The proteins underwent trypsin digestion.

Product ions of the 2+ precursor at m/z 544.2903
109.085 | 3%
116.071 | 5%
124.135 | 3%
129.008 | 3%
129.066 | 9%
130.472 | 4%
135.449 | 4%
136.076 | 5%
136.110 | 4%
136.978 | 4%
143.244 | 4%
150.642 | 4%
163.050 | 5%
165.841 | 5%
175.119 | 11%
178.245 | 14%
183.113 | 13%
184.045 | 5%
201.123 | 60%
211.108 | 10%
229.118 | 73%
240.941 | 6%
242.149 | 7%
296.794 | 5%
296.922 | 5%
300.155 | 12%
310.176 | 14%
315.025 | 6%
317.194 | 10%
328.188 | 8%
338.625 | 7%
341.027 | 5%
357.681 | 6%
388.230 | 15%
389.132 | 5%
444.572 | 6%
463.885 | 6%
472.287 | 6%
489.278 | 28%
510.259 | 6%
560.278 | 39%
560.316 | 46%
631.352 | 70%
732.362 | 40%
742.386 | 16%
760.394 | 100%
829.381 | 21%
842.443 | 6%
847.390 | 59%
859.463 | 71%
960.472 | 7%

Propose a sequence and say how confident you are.
EVVEAATAAAR
Estimated confidence: 0.99

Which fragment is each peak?
mz,ion
175.119,y1
317.194,y3
388.230,y4
489.278,y5
560.316,y6
631.352,y7
760.394,y8
859.463,y9
229.118,b2
328.188,b3
742.386,y8-H2O
842.443,y9-NH3
211.108,b2-H2O
310.176,b3-H2O
510.259,b5-H2O
201.123,a2
300.155,int. VEA
Likely interfering peptide: GALDTAGVNDR (2+, m/z 544.77): b2 129.066, b3 242.149, y5 560.278, y7 732.362, y8 847.390, y9 960.472